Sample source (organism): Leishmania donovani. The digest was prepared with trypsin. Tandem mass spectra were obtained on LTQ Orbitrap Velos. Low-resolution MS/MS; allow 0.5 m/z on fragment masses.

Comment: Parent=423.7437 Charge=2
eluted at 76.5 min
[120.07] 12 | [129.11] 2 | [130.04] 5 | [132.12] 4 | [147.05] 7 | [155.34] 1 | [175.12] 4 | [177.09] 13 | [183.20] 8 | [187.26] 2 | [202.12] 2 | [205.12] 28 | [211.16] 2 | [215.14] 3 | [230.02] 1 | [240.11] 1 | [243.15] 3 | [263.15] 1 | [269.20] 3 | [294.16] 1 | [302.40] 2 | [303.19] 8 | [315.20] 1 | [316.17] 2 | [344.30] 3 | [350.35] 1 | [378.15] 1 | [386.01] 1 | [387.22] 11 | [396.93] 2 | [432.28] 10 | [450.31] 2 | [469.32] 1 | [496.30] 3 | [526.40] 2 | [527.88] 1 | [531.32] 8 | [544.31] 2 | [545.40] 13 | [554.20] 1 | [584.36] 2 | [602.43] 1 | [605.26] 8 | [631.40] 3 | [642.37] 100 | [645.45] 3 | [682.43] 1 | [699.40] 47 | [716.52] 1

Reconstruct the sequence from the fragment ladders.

Neutral precursor mass: 845.473 Da, from m/z 423.7437 at charge 2+.

y series (read from the C-terminus; start 19.018, water plus a proton):
y1 147.05: +128.03 = K/Q
y? 303.19: +156.14 = possibly R, or G + V
y? 432.28: +129.09 = E
y? 545.40: +113.12 = L/I
y? 642.37: +96.97 = P
y? 699.40: +57.03 = G
Subtract the last y ion from the whole peptide (MH+): 147.08 = F

Partial sequence: FGPLE[156.14](K/Q). L = Leu or Ile.

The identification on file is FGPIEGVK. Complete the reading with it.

- GV: calculated 156.090, observed 156.14
Whole peptide: calculated 845.465 Da, measured 845.473.

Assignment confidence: 99%
Fragment matches:
147.05  y(1) +K
303.19  y(3) +GV
432.28  y(4) +E
545.40  y(5) +I
642.37  y(6) +P
699.40  y(7) +G
205.12  b(2) +FG
130.04  y(1)-NH3
526.40  b(5)-H2O
177.09  a(2)
387.22  a(4)